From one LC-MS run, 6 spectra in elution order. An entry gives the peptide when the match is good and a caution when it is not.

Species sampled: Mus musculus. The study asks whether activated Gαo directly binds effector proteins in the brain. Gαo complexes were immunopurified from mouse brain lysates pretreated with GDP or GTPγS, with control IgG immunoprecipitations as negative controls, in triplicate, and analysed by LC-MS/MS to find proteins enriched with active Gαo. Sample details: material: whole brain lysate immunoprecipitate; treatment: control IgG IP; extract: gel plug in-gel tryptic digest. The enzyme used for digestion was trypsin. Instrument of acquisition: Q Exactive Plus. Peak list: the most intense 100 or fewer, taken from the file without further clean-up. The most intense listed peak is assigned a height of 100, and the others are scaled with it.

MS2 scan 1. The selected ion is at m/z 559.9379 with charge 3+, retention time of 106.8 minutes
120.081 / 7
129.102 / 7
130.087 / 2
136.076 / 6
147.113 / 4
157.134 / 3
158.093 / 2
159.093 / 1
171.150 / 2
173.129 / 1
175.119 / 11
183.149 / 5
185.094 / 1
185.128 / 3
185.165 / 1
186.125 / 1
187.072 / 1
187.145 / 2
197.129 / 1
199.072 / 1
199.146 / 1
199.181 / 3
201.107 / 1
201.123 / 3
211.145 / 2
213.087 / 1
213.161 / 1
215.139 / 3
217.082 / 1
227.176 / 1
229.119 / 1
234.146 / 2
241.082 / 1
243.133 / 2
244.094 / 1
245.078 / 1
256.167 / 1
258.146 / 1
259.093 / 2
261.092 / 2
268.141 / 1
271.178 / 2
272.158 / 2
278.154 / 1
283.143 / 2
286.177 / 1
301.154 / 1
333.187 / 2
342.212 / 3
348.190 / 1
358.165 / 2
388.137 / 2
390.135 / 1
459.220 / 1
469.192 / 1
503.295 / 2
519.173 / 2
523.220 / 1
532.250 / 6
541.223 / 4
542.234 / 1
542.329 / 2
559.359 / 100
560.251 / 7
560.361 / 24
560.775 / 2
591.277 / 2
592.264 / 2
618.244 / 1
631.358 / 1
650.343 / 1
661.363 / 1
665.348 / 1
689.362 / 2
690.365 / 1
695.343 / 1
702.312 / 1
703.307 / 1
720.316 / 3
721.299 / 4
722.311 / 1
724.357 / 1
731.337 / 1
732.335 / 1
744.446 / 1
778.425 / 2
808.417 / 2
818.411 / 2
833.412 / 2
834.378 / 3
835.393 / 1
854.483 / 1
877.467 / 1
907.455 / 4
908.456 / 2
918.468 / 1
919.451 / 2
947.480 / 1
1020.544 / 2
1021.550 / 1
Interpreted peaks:
129.102: y1-H2O
130.087: y1-NH3
147.113: y1
234.146: y2
261.092: b2
348.190: y3
390.135: b3
459.220: y4-NH3
519.173: b4
591.277: y5
618.244: b5
702.312: y6-H2O
703.307: y6-NH3
720.316: y6
731.337: b6
732.335: b6 isotope
833.412: y7
Sequence: MEEEVLLLEDQNSK isolated at M+1 (probable, 85%)
Modified residues: none
Calculated monoisotopic mass: 1675.7975 Da
Bonds covered: 11 of 13
Protein: Myosin-10 (Myh10, Q61879)
Neutral mass: 1676.792 Da (M+1 peak)

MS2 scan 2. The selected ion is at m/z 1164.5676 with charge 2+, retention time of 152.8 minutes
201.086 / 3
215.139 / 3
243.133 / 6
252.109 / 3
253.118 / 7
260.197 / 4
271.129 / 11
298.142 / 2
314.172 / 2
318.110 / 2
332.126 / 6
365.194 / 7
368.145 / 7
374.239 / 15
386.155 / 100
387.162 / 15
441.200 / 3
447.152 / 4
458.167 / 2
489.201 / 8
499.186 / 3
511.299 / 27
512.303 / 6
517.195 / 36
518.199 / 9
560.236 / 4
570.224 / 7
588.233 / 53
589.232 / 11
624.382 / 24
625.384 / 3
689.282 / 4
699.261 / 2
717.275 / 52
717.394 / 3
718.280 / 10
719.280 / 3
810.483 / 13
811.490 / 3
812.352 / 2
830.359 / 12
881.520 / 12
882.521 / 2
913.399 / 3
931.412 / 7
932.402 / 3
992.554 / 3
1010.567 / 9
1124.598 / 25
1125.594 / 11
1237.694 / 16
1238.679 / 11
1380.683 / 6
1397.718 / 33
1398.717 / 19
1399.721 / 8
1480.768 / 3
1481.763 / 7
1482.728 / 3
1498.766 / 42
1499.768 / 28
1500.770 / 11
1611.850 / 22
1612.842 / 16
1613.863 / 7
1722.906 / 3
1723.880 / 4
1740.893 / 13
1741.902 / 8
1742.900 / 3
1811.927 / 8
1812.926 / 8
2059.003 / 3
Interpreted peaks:
201.086: int(AE)
215.139: int(LT)
243.133: a2
252.109: int(HN)
253.118: b2-H2O
260.197: y2
271.129: b2
314.172: int(AEL)
318.110: int(DMA)
332.126: int(MAE)
365.194: int(LHN)
368.145: b3-H2O
374.239: y3
386.155: b3
387.162: b3 isotope
447.152: int(EDMA)
489.201: a4
499.186: b4-H2O
511.299: y4
512.303: y4 isotope
517.195: b4
518.199: b4 isotope
560.236: a5
570.224: b5-H2O
588.233: b5
589.232: b5 isotope
624.382: y5
625.384: y5 isotope
689.282: a6
699.261: b6-H2O
717.275: b6
718.280: b6 isotope
719.280: b6 2nd isotope
810.483: y7
811.490: y7 isotope
812.352: b7-H2O
830.359: b7
881.520: y8
882.521: y8 isotope
913.399: b8-H2O
931.412: b8
992.554: y9-H2O
1010.567: y9
1124.598: y10
1125.594: y10 isotope
1237.694: y11
1380.683: y12-NH3
1397.718: y12
1398.717: y12 isotope
1399.721: y12 2nd isotope
1480.768: y13-H2O
1498.766: y13
1499.768: y13 isotope
1500.770: y13 2nd isotope
1611.850: y14
1612.842: y14 isotope
1723.880: y15-NH3
1740.893: y15
1741.902: y15 isotope
1742.900: y15 2nd isotope
1811.927: y16
1812.926: y16 isotope
Sequence: (ac)-VEDMAELTC(cam)LNEASVLHNLK (probable, 90%)
Modified residues: acetylation on the N-terminus and carbamidomethylation on C9
Calculated monoisotopic mass: 2327.1137 Da
Bonds covered: 16 of 19
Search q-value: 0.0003
Neutral mass: 2327.121 Da

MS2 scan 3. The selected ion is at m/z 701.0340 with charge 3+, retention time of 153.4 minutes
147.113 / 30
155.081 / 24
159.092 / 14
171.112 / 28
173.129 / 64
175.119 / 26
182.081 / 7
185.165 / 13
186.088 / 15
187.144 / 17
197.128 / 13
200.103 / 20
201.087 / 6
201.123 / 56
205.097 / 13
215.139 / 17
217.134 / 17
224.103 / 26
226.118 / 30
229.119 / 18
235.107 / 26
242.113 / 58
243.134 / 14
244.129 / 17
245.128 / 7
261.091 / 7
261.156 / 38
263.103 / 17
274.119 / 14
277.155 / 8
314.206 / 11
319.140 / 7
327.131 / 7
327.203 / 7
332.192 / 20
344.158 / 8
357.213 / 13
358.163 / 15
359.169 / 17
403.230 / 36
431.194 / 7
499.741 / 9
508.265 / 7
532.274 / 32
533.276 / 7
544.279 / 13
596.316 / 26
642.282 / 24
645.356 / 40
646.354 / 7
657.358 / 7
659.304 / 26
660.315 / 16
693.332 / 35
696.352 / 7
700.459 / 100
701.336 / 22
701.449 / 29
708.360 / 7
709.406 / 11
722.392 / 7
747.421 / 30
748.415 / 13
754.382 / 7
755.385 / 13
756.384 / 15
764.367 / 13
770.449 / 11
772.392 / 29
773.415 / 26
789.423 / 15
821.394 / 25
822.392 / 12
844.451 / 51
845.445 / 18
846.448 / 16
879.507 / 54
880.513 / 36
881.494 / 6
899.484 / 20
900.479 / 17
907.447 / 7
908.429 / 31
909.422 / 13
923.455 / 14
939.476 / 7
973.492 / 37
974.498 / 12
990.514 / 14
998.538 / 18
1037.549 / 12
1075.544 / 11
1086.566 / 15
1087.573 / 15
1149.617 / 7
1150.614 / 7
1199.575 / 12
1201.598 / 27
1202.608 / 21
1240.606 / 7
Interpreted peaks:
147.113: y1
171.112: b1
244.129: y2-NH3
261.156: y2
332.192: y3
357.213: int(DLK)
358.163: int(EID)
403.230: y4
431.194: b3
499.741: b8-NH3 2+
508.265: b8 2+
532.274: y5
533.276: y5 isotope
544.279: b4
642.282: b5-NH3
645.356: y6
646.354: y6 isotope
659.304: b5
754.382: b6-H2O
756.384: y7-NH3
772.392: b6
773.415: y7
844.451: y8
973.492: y9
974.498: y9 isotope
1086.566: y10
1087.573: y10 isotope
1201.598: y11
1202.608: y11 isotope
1240.606: b10-NH3
Sequence: (ac)-KMEIDLKDLEAQIEAANK (probable, 90%)
Modified residues: acetylation on the N-terminus
Calculated monoisotopic mass: 2100.0773 Da
Bonds covered: 16 of 17
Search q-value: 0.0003
Protein: Myosin-10 (Myh10, Q61879)
Neutral mass: 2100.080 Da

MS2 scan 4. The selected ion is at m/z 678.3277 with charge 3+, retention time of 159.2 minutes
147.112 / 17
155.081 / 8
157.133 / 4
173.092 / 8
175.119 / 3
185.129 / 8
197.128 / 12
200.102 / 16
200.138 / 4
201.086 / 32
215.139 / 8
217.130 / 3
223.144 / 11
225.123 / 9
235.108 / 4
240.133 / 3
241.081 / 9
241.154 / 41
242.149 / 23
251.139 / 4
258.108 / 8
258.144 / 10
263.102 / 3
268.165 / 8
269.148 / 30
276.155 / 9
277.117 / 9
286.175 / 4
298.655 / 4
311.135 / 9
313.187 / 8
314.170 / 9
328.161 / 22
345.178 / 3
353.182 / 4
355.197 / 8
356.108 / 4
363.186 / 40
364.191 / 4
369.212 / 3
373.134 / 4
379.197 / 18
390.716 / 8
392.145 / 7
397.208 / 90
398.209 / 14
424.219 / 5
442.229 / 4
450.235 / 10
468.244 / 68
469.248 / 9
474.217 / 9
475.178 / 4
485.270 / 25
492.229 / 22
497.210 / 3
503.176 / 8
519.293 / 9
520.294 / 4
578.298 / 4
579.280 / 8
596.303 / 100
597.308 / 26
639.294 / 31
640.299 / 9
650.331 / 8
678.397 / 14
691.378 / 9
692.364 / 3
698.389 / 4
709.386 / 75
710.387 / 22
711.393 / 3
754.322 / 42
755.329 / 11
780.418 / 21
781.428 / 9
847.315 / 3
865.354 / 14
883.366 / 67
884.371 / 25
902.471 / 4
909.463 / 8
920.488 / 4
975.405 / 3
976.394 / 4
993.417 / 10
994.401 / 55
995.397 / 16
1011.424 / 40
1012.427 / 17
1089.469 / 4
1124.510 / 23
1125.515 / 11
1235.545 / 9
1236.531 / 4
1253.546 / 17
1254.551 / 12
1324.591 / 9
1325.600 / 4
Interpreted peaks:
147.112: y1
157.133: int(IA-CO)
173.092: y3-H2O 2+
185.129: int(IA)
200.102: int(QA)
201.086: int(AE)
235.108: int(DF-CO)
241.154: a2
242.149: int(LQ)
251.139: b2-H2O
258.108: int(QE)
258.144: y2-H2O
263.102: int(DF)
269.148: b2
276.155: y2
277.117: int(FE)
313.187: int(LQA)
314.170: int(IAE)
328.161: int(QAQ)
345.178: y3-H2O
363.186: y3
364.191: y3 isotope
369.212: a3
373.134: int(QED)
379.197: b3-H2O
392.145: int(EDF)
397.208: b3
398.209: b3 isotope
442.229: int(QIAE)
450.235: b4-H2O
468.244: b4
469.248: b4 isotope
474.217: y4-H2O
492.229: y4
497.210: y8-H2O 2+
578.298: b5-H2O
579.280: b5-NH3
596.303: b5
597.308: b5 isotope
639.294: y5
640.299: y5 isotope
691.378: b6-H2O
692.364: b6-NH3
709.386: b6
710.387: b6 isotope
711.393: b6 2nd isotope
754.322: y6
755.329: y6 isotope
780.418: b7
781.428: b7 isotope
865.354: y7-H2O
883.366: y7
884.371: y7 isotope
909.463: b8
993.417: y8-H2O
994.401: y8-NH3
995.397: y8-NH3 isotope
1011.424: y8
1012.427: y8 isotope
1124.510: y9
1125.515: y9 isotope
1235.545: y10-H2O
1236.531: y10-NH3
1253.546: y10
1254.551: y10 isotope
1324.591: y11
1325.600: y11 isotope
Sequence: (+26)-ELQAQIAELQEDFESEK (probable, 90%)
Modified residues: an acetaldehyde adduct on the N-terminus
Calculated monoisotopic mass: 2031.9637 Da
Bonds covered: 15 of 16
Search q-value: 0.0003
Protein: Myosin-10 (Myh10, Q61879)
Neutral mass: 2031.961 Da

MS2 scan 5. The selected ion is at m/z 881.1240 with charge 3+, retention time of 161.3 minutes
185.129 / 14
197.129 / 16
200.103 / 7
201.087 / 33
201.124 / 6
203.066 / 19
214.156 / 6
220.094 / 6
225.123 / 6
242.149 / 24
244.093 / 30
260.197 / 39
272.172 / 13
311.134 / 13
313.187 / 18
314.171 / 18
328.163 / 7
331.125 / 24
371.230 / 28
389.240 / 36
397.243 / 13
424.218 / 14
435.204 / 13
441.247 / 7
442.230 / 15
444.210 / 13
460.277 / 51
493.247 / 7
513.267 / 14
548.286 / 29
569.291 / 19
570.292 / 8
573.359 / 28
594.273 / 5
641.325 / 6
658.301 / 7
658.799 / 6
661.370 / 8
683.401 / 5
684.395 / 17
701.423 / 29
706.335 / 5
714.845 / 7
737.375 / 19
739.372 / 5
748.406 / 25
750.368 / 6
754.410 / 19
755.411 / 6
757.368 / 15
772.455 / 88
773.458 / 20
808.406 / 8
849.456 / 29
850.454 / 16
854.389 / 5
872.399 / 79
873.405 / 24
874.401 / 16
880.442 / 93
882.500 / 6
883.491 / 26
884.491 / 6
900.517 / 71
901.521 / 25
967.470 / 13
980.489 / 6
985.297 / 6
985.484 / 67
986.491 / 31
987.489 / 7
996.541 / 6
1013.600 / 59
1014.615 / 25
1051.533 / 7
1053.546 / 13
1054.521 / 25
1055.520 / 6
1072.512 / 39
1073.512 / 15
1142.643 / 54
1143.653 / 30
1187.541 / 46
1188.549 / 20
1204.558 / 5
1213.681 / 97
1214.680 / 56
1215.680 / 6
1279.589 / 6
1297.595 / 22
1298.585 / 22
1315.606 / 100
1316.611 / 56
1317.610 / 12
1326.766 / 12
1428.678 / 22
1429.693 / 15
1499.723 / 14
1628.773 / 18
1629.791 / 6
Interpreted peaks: none made
Sequence: unidentified
Neutral mass: 2640.350 Da

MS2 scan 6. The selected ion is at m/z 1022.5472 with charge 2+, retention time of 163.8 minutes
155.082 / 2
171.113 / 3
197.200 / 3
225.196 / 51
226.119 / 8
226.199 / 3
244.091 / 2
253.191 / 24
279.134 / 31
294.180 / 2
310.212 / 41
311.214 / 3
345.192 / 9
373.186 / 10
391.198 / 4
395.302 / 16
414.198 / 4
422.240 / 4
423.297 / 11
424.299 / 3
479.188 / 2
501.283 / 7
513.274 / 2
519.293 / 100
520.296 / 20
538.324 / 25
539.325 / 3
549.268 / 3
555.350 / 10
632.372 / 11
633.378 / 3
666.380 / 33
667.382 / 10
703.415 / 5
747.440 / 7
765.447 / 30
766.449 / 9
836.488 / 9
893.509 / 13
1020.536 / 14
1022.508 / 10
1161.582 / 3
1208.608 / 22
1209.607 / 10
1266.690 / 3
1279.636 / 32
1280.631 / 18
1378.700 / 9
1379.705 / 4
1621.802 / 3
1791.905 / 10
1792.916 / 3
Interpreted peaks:
155.082: int(PG)
171.113: int(IG)
225.196: a2
226.119: int(PGA)
226.199: a2 isotope
244.091: int(DQ)
253.191: b2
294.180: y2
310.212: b3
311.214: b3 isotope
373.186: int(PGAF)
395.302: a4
414.198: int(GLDQ)
422.240: y4
423.297: b4
424.299: b4 isotope
519.293: y5
520.296: y5 isotope
538.324: b5
539.325: b5 isotope
632.372: y6
633.378: y6 isotope
666.380: b6
667.382: b6 isotope
703.415: y7
747.440: b7-H2O
765.447: b7
766.449: b7 isotope
836.488: b8
893.509: b9
1020.536: y10
1208.608: y12
1209.607: y12 isotope
1279.636: y13
1280.631: y13 isotope
1378.700: y14
1379.705: y14 isotope
1621.802: y16
1791.905: y18
1792.916: y18 isotope
Sequence: (+26)-IIGLDQVAGMSETALPGAFK (probable, 90%)
Modified residues: an acetaldehyde adduct on the N-terminus
Calculated monoisotopic mass: 2043.0711 Da
Bonds covered: 14 of 19
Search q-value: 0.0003
Protein: Myosin-9 (Myh9, Q8VDD5)
Neutral mass: 2043.080 Da